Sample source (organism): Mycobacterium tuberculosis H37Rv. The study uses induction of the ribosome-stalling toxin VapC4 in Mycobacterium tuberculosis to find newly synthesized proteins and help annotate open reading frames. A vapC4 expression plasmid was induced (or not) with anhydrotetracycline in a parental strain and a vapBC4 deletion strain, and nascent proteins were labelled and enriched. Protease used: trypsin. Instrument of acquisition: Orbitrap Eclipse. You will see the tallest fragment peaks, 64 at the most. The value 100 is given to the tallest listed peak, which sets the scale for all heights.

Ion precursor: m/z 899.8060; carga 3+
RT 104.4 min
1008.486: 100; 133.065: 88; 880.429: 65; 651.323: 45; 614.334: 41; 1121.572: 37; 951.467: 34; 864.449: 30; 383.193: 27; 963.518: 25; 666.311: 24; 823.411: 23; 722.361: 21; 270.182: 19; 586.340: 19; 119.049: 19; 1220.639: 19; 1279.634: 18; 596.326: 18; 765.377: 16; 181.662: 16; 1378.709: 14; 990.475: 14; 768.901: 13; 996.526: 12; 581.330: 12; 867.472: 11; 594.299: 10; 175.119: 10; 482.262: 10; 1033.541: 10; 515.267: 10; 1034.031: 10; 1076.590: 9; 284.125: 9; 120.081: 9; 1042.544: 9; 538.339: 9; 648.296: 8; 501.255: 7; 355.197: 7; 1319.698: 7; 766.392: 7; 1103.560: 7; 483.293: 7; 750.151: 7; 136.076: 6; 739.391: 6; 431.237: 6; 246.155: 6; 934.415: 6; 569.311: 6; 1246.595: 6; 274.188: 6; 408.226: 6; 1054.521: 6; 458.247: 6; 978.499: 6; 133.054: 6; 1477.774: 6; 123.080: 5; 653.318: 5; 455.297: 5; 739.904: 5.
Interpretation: GVLMGGVPGVEPADVVVIGAGTAGYNAAR, 99%
Modified residues: none; Elemental formula: C118H193N33O37S; Mass error: +0.2 ppm; Intensity explained: 65%; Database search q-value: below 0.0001; Order taken from the database: G1-L3, M4-G5, P8-V10, P12-D14, N26-A27
Identified fragments:
y1 175.119
y2 246.155
y4 431.237
y5 594.299
y6 651.323
y7 722.361
y8 823.411
y9 880.429
y10 951.467
y11 1008.486
y12 1121.572
y13 1220.639
y14 1319.698
y22(2+) 1042.544
b3 270.182
b5 458.247
b6 515.267
b7 614.334
b10 867.472
b11 996.526
b14 1279.634
b15 1378.709
b16 1477.774
y11-H2O 990.475
y12-H2O 1103.560
y22-H2O(2+) 1033.541
y22-NH3(2+) 1034.031
b7-H2O 596.326
b11-H2O 978.499
a7 586.340
int(PAD) 284.125
int(PGVE) 383.193
int(PADVV) 482.262
int(PADVVV) 581.330
imm. Y 136.076